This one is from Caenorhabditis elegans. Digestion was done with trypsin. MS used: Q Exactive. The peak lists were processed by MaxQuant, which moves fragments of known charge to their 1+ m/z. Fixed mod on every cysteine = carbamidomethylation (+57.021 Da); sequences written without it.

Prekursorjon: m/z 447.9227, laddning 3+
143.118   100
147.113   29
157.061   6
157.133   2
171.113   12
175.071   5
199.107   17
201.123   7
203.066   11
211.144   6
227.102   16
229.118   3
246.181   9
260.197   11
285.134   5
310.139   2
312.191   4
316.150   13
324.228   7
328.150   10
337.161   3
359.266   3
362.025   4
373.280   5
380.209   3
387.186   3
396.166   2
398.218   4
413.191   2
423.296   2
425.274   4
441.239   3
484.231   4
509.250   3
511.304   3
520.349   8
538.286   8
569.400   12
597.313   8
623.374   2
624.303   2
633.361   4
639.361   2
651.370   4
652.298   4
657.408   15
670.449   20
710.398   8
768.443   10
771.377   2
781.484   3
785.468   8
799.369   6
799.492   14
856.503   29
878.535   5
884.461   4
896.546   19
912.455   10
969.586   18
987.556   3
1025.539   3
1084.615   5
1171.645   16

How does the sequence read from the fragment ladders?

The neutral mass of the precursor (m/z 447.9227, 3+) is 1340.746 Da.

y series from the C-terminal end, starting value H2O + H+ (19.018):
y1 147.113: +128.095 = K
y2 260.197: +113.084 = L/I
y3 373.280: +113.083 = L/I
y4 520.349: +147.069 = F
y5 657.408: +137.059 = H
y6 785.468: +128.060 = Q
y7 856.503: +71.035 = A
y8 969.586: +113.083 = L/I
y9 1084.615: +115.029 = D
y10 1171.645: +87.030 = S
Last y ion to whole peptide (MH+): 170.11 = a gap consistent with A + V, or G + L/I

Partial sequence: <170.11>SDLAQHFLLK. Each L may be isoleucine.

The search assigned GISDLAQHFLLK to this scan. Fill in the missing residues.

GI accounts for the 170.11 gap (calc. 170.106).
Peptide mass: 1340.745 Da (calculated).

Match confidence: 0.99
Identified fragments:
y1	147.113
y2	260.197
y3	373.280
y4	520.349
y5	657.408
y6	785.468
y7	856.503
y8	969.586
y9	1084.615
y10	1171.645
b2	171.113
y6-NH3	768.443
a2	143.118
int(SD-CO)	175.071
int(IS)	201.123
int(SD)	203.066
int(DL)	229.118
int(HF)	285.134
int(ISD)	316.150
int(AQH)	337.161
int(SDLA)	387.186
int(HFL)	398.218
int(QHF)	413.191
int(AQHF)	484.231
int(HFLL)	511.304